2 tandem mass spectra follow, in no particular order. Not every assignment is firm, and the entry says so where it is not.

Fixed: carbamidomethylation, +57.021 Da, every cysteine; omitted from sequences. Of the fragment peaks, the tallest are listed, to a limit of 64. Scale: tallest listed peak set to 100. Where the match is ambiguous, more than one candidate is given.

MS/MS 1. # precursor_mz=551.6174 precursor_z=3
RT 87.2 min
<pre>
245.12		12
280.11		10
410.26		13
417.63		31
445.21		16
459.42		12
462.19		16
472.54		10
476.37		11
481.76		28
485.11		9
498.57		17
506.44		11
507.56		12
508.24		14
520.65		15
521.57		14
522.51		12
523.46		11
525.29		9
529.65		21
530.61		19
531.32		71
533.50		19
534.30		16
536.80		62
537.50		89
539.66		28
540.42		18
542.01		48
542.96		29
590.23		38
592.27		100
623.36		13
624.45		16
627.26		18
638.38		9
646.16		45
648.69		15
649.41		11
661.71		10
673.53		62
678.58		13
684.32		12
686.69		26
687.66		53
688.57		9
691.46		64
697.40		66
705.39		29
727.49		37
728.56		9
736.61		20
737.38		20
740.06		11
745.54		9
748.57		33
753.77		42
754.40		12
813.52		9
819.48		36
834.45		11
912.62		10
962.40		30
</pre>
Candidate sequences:
- [Carbamyl]-HLPAQDEQVFNAIK [0.80]
Explained peaks:
<pre>
245.12		12 <none>
280.11		10 <none>
410.26		13 <y7++>
417.63		31 <b7++>
445.21		16 <y4+>
459.42		12 <none>
462.19		16 <b4+>
472.54		10 <none>
476.37		11 <none>
481.76		28 <b8++>
485.11		9 <none>
498.57		17 <none>
506.44		11 <none>
507.56		12 <none>
508.24		14 <none>
520.65		15 <none>
521.57		14 <none>
522.51		12 <none>
523.46		11 <none>
525.29		9 <none>
529.65		21 <none>
530.61		19 <none>
531.32		71 <b9++>
533.50		19 <none>
534.30		16 <none>
536.80		62 <none>
537.50		89 <none>
539.66		28 <none>
540.42		18 <none>
542.01		48 <none>
542.96		29 <none>
590.23		38 <b5+>
592.27		100 <y5+>
623.36		13 <none>
624.45		16 <none>
627.26		18 <none>
638.38		9 <none>
646.16		45 <none>
648.69		15 <none>
649.41		11 <none>
661.71		10 <b11++>
673.53		62 <y6-H2O+>
678.58		13 <none>
684.32		12 <none>
686.69		26 <none>
687.66		53 <none>
688.57		9 <none>
691.46		64 <y6+>
697.40		66 <b12++>
705.39		29 <b6+>
727.49		37 <none>
728.56		9 <none>
736.61		20 <none>
737.38		20 <none>
740.06		11 <none>
745.54		9 <none>
748.57		33 <none>
753.77		42 <b13++>
754.40		12 <none>
813.52		9 <none>
819.48		36 <y7+>
834.45		11 <b7+>
912.62		10 <none>
962.40		30 <b8+>
</pre>

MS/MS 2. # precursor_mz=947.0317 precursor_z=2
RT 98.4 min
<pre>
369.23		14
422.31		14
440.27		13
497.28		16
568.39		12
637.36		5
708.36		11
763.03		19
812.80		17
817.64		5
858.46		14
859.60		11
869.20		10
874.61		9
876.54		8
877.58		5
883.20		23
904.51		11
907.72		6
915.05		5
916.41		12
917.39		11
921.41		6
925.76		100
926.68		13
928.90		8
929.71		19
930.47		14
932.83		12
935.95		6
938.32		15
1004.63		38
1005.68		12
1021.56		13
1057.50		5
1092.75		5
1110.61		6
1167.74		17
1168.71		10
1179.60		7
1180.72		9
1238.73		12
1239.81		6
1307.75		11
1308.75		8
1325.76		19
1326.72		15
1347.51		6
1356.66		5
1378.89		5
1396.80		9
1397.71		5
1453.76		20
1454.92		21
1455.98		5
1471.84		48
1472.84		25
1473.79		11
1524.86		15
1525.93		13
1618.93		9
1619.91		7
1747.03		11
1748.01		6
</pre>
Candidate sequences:
- [Carbamyl]-LIVAGASAYPRTIDFKK [0.90]
Modifications: carbamylation on the N-terminus; Formula: C87H141N23O24; Mass error: -1.7 ppm; Residues whose order the peaks leave open: R11-I13
Explained peaks:
<pre>
369.23		14 <b3+>
422.31		14 <y3+ or b4-H2O+>
440.27		13 <b4+>
497.28		16 <b5+>
568.39		12 <b6+>
637.36		5 <b7-H2O+>
708.36		11 <b8-H2O+>
763.03		19 <y14++>
812.80		17 <y15++>
817.64		5 <none>
858.46		14 <none>
859.60		11 <none>
869.20		10 <y16++>
874.61		9 <none>
876.54		8 <none>
877.58		5 <none>
883.20		23 <none>
904.51		11 <none>
907.72		6 <y7+>
915.05		5 <none>
916.41		12 <none>
917.39		11 <none>
921.41		6 <none>
925.76		100 <none>
926.68		13 <none>
928.90		8 <none>
929.71		19 <none>
930.47		14 <none>
932.83		12 <none>
935.95		6 <none>
938.32		15 <prec-H2O++>
1004.63		38 <y8+>
1005.68		12 <y8+ 13C>
1021.56		13 <none>
1057.50		5 <none>
1092.75		5 <none>
1110.61		6 <none>
1167.74		17 <y9+>
1168.71		10 <y9+ 13C>
1179.60		7 <none>
1180.72		9 <none>
1238.73		12 <y10+>
1239.81		6 <y10+ 13C>
1307.75		11 <y11-H2O+>
1308.75		8 <none>
1325.76		19 <y11+>
1326.72		15 <y11+ 13C>
1347.51		6 <none>
1356.66		5 <b13+>
1378.89		5 <y12-H2O+>
1396.80		9 <y12+>
1397.71		5 <y12+ 13C>
1453.76		20 <y13+>
1454.92		21 <none>
1455.98		5 <none>
1471.84		48 <b14+>
1472.84		25 <b14+ 13C>
1473.79		11 <none>
1524.86		15 <y14+>
1525.93		13 <y14+ 13C>
1618.93		9 <b15+>
1619.91		7 <b15+ 13C>
1747.03		11 <b16+>
1748.01		6 <b16+ 13C>
</pre>

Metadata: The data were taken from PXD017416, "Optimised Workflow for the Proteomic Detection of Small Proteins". Derived from Bacillus subtilis subsp. subtilis str. 168. Sample details: strain: 168 trp+; material: cells; extract: Lys-C digest; method: LTQ Orbitrap Elite, CID. Tandem mass spectra were obtained by CID. Fragment masses are of low resolution, good to about 0.5 m/z.